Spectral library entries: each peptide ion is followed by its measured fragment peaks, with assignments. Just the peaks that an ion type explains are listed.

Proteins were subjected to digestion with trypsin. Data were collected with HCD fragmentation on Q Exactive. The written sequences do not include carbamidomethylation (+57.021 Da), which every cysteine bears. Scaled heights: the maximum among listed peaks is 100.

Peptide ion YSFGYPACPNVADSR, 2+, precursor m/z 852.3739
120.08 11 imm(F)
136.08 26 imm(Y)
175.12 6 y1
262.15 16 y2
292.13 5 int. SFG
329.13 4 int. PAC
427.20 8 a4
437.18 6 b4-H2O
455.19 11 b4
543.75 24 y10^2
600.24 5 b5-H2O
758.38 21 y7
918.41 8 y8
989.45 7 y9
1086.50 100 y10
1306.58 8 y12
Probability correct: 90%

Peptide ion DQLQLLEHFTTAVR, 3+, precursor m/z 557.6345
120.08 11 imm(F)
175.12 15 y1
214.15 9 int. QL-CO
216.10 9 a2
226.08 16 b2-H2O
227.07 27 b2-NH3
242.15 35 int. QL
244.09 100 b2
355.23 17 int. LQL
357.18 13 b3
416.23 31 y7^2
446.27 11 y4
471.74 13 y8-H2O^2
480.75 16 y8^2
537.29 36 y9^2
547.32 29 y5
593.83 61 y10^2
648.86 35 y11-H2O^2
649.35 74 y11-NH3^2
657.86 26 y11^2
694.39 39 y6
714.40 76 y12^2
769.92 7 y13-NH3^2
831.45 34 y7
960.49 27 y8
1073.57 19 y9
1186.66 13 y10
Probability correct: 99%